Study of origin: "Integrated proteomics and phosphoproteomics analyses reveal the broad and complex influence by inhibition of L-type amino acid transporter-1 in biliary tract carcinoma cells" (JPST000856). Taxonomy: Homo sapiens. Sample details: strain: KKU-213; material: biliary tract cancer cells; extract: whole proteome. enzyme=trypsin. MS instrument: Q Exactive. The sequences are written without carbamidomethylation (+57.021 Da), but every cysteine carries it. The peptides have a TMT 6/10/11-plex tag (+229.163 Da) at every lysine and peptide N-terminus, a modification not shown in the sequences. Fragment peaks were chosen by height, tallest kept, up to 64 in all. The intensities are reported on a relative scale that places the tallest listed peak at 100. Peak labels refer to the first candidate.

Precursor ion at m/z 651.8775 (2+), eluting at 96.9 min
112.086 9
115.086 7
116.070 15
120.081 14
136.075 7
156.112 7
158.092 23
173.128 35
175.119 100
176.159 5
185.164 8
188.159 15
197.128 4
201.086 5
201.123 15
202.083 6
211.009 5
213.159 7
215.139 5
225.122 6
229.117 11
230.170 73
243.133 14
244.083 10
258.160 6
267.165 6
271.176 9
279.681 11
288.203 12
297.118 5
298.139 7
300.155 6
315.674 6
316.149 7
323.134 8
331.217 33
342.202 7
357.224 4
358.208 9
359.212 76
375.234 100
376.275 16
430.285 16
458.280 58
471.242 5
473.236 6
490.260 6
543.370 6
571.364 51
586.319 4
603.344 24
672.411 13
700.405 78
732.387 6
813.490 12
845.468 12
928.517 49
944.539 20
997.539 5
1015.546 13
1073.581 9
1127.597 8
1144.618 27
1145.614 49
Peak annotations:
175.119,y1 +R
288.203,y2 +I
375.234,y3 +S
490.260,y4 +D
603.344,y5 +L
732.387,y6 +E
845.468,y7 +L
944.539,y8 +V
359.212,b1 +E
458.280,b2 +V
571.364,b3 +L
700.405,b4 +E
813.490,b5 +L
928.517,b6 +D
1015.546,b7 +S
158.092,y1-NH3
271.176,y2-NH3
357.224,y3-H2O
358.208,y3-NH3
473.236,y4-NH3
586.319,y5-NH3
997.539,b7-H2O
331.217,a1
430.285,a2
543.370,a3
672.411,a4
173.128,internal SI-CO
185.164,internal VL-CO
201.123,internal SI
213.159,internal VL
215.139,internal LE-CO
225.122,internal LE-H2O
229.117,internal LD
243.133,internal LE
298.139,internal LDS-H2O
316.149,internal LDS
342.202,internal VLE
471.242,internal LELD
112.086,imm R-NH3
230.170,whole tag
Peptide matches:
* EVLELDSIR | 99%
Formula: C54[13C]4H100N13[15N]O19; Theoretical neutral mass: 1301.7394 Da; Intensity explained: 79%; From protein: ADP-ribosylation factor-like protein 2 (ARL2, P36404); Location: 140-148; Residues whose order the peaks leave open: none